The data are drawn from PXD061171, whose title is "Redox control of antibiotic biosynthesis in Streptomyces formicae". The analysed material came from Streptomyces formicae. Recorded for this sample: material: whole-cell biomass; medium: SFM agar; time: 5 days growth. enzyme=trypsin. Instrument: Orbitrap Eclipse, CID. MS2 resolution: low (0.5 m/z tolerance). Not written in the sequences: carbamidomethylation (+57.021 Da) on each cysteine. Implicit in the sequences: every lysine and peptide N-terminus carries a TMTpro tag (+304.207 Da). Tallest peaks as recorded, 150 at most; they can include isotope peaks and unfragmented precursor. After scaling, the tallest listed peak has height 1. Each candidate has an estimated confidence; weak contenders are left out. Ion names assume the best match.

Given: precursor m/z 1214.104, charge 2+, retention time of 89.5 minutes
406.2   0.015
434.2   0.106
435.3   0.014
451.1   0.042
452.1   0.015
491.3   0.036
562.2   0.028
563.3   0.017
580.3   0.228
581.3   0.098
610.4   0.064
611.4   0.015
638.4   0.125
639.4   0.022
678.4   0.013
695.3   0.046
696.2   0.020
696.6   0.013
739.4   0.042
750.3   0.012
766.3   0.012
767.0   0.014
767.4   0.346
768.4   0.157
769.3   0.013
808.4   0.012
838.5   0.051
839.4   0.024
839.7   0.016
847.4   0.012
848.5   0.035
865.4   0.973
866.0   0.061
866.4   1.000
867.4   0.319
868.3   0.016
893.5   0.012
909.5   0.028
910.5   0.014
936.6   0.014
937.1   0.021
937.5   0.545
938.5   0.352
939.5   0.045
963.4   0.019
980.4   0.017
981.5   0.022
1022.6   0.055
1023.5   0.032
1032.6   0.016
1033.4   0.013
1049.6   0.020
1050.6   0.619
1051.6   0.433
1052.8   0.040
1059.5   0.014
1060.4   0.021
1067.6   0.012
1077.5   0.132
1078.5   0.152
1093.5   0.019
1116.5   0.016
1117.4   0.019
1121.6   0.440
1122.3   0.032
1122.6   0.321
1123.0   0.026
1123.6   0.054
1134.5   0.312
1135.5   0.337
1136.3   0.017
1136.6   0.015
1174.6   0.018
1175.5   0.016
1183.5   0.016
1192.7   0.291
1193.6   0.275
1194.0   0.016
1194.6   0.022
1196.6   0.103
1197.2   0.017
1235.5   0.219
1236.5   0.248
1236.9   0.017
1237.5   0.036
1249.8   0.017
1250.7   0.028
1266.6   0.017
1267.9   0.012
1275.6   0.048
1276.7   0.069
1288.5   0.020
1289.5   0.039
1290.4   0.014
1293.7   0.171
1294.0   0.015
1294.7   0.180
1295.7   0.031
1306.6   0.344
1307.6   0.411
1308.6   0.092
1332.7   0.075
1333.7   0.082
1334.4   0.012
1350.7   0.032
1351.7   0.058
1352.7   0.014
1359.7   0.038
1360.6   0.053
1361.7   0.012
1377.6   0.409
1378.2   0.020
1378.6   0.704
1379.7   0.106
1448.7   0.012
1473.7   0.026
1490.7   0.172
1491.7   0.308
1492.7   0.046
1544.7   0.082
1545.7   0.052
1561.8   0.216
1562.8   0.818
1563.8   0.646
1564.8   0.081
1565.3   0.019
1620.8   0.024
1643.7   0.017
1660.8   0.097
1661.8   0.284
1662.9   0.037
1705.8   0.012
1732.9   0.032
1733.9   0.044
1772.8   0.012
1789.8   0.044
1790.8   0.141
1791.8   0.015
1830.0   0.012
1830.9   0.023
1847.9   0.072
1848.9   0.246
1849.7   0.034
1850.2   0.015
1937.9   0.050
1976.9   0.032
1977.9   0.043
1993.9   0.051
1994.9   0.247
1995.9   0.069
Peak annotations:
ion	m/z
b1	434.2
b1 13C	435.3
y3	451.1
y3 13C	452.1
b2	491.3
y4-H2O	562.2
y4	580.3
y4 13C	581.3
a3	610.4
b3	638.4
b3 13C	639.4
y5	695.3
y5 13C	696.2
a4	739.4
b4	767.4
b4 13C	768.4
a5	838.5
b5-H2O	848.5
y7	865.4
b5	866.4
b5 13C	867.4
a6	909.5
b6	937.5
b6 13C	938.5
a7	1022.6
b7	1050.6
b7 13C	1051.6
y9-NH3	1060.4
y9	1077.5
b8	1121.6
y10	1134.5
b9	1192.7
b9 13C	1193.6
y11	1235.5
b10-H2O	1275.6
b10-NH3	1276.7
y12-H2O	1288.5
y12-NH3	1289.5
y12-NH3 13C	1290.4
b10	1293.7
y12	1306.6
b11-H2O	1332.7
b11-NH3	1333.7
b11	1350.7
y13-H2O	1359.7
y13-NH3	1360.6
y13-NH3 13C	1361.7
y13	1377.6
y14-NH3	1473.7
y14	1490.7
y15-NH3	1544.7
y15-NH3 13C	1545.7
y15	1561.8
b13	1562.8
b13 13C	1563.8
y16	1660.8
b15	1732.9
y17	1789.8
b16-NH3	1830.9
b16	1847.9
y19	1993.9
ID: EGFEVAIAATGPDGLDEFER [0.99]
Modifications: only the fixed ones
Chemical formula: C101[13C]7H164N24[15N]2O37
Calculated monoisotopic mass: 2426.1926 Da
Intensity explained: 67%
Backbone bonds with an ion: 15 of 19
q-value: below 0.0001
Protein: Sensory transduction protein RegX3 (KY5_3736c, A0A291QBA7)
Position in protein: 24-43
Order not fixed by the main ion series: P12-D13, G14-L15, F18-R20